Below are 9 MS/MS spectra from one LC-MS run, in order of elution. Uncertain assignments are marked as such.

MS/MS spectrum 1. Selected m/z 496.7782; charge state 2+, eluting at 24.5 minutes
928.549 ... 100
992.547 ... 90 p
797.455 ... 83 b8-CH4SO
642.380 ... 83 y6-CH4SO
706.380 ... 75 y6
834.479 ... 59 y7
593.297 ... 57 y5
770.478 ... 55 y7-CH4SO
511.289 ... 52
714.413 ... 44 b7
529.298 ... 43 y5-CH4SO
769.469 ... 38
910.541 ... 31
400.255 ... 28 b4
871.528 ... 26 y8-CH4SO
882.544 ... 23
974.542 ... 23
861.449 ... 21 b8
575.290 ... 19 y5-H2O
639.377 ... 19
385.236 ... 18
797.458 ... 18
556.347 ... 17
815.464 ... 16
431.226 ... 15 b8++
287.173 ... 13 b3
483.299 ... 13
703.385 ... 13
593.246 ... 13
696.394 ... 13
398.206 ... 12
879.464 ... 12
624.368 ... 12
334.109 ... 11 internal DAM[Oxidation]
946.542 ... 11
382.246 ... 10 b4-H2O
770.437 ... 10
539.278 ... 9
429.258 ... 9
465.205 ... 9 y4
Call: GTKIKDAM[Oxidation]I
Confidence: 0.99
Other candidates: -

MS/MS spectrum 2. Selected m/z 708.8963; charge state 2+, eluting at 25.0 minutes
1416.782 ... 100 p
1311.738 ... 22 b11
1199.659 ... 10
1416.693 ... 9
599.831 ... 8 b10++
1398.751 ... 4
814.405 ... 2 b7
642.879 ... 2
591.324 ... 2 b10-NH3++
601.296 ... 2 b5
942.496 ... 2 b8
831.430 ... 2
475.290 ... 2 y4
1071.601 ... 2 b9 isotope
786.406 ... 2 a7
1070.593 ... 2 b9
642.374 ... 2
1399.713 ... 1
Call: RSEIDNVKKQIS
Confidence: 0.99
Other candidates: -

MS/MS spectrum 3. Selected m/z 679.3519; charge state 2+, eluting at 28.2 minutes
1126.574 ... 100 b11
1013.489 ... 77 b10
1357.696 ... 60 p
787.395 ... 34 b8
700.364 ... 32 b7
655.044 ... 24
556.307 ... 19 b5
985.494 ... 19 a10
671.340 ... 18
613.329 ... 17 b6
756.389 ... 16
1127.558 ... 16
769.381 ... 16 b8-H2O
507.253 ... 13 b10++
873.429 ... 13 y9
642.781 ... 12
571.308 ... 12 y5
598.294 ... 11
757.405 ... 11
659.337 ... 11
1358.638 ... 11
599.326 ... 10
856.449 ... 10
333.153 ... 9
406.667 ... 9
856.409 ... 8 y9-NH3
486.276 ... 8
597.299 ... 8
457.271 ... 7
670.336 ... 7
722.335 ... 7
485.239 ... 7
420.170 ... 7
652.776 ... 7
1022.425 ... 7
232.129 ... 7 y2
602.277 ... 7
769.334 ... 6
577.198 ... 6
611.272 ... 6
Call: KQEVAGSSPELVN
Confidence: 0.99
Other candidates: -

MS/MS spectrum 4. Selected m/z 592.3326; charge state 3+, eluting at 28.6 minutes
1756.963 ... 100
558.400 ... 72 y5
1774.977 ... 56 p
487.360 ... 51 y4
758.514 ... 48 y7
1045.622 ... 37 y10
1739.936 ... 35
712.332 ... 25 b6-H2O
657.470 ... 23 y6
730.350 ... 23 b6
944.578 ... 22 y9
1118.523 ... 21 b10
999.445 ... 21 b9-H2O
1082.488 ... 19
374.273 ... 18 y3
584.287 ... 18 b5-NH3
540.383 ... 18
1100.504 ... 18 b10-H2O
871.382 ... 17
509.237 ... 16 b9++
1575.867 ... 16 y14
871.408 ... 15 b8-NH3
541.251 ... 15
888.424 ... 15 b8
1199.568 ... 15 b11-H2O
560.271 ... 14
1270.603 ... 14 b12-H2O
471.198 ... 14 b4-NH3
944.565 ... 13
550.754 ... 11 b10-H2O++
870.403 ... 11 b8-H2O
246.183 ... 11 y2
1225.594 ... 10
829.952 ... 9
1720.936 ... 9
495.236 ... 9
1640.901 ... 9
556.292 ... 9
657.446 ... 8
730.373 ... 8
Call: QAKC[Carbamidomethyl]LETGETVAIKKV
Confidence: 0.99
Other candidates: -

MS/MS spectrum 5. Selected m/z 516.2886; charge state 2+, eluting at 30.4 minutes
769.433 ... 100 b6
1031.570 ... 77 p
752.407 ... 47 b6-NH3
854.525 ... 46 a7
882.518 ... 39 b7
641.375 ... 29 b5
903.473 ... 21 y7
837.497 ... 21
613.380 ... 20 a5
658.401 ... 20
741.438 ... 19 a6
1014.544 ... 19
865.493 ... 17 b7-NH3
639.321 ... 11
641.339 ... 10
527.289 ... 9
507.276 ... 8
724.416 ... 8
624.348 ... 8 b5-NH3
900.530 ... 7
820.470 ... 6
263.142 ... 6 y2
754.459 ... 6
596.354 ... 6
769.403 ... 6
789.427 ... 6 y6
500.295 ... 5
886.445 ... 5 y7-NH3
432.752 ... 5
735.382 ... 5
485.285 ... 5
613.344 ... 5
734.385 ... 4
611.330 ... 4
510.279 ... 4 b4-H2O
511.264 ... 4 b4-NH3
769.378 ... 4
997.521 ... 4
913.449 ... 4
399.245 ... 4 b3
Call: KNRELQLM
Confidence: 0.50
Other candidates: KNRELQIM (prob. 0.50)

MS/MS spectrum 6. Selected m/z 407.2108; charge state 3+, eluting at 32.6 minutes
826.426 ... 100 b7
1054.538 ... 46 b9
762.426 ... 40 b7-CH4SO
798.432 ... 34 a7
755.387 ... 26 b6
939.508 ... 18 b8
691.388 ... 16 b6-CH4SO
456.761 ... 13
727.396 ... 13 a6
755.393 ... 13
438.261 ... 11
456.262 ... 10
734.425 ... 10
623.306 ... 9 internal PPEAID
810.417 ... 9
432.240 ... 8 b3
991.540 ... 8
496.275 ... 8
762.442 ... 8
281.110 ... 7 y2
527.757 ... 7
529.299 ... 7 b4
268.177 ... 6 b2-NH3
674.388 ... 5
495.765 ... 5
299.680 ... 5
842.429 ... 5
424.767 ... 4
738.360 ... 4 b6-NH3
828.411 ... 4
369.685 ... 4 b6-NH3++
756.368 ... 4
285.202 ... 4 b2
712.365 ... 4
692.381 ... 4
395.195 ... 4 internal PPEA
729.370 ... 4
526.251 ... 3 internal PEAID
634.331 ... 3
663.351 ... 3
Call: KRM[Oxidation]PPEAIDF
Confidence: 0.99
Other candidates: -

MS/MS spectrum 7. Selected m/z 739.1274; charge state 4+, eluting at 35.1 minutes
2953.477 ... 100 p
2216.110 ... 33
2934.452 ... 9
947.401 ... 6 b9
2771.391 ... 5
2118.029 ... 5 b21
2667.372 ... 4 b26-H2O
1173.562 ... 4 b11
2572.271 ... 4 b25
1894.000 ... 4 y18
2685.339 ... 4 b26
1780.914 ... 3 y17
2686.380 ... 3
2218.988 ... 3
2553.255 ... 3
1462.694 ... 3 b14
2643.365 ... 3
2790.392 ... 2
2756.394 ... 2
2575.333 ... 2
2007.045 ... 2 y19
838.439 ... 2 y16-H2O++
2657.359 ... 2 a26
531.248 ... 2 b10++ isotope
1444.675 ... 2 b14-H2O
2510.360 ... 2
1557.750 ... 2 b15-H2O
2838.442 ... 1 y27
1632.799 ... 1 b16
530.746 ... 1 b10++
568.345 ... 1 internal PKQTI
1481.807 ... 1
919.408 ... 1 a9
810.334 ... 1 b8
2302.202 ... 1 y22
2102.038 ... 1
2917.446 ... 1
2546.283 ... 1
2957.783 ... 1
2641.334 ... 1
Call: DGHDQVTGHIISTTIGGKNGEPKQTISY
Confidence: 0.90
Other candidates: -

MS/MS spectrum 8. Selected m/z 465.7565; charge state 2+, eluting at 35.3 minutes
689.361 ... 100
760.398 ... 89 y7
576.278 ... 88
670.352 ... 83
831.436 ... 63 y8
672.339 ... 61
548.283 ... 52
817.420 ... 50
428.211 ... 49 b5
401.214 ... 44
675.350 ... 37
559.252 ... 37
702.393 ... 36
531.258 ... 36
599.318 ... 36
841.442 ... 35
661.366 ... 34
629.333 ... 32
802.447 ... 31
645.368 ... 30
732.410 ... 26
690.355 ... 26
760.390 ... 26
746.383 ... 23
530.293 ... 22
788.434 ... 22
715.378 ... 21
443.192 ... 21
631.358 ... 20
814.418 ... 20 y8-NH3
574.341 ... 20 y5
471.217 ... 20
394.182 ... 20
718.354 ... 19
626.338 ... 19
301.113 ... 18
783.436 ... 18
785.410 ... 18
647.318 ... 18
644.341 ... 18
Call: VAGEAIKGW
Confidence: 0.99
Other candidates: -

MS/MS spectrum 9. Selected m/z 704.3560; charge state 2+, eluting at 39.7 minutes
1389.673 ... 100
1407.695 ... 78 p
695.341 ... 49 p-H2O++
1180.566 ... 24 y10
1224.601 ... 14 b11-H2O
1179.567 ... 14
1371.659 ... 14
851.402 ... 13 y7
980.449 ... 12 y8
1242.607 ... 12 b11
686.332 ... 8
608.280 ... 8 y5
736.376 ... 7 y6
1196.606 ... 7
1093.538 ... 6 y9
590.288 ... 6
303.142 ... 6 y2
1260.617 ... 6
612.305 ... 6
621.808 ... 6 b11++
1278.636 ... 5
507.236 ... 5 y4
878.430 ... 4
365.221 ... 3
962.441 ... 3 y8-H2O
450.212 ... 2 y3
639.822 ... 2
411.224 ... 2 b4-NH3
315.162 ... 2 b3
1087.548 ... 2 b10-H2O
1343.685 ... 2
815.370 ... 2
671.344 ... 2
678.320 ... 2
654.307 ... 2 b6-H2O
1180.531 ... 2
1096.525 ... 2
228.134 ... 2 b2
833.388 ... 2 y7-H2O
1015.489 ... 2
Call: QVSLQ[Deamidated]DKTGFHF
Confidence: 0.95
Other candidates: -

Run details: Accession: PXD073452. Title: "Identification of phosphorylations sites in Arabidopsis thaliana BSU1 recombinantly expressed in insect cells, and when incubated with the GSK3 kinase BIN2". Taxon: Arabidopsis thaliana. Enzyme: chymotrypsin.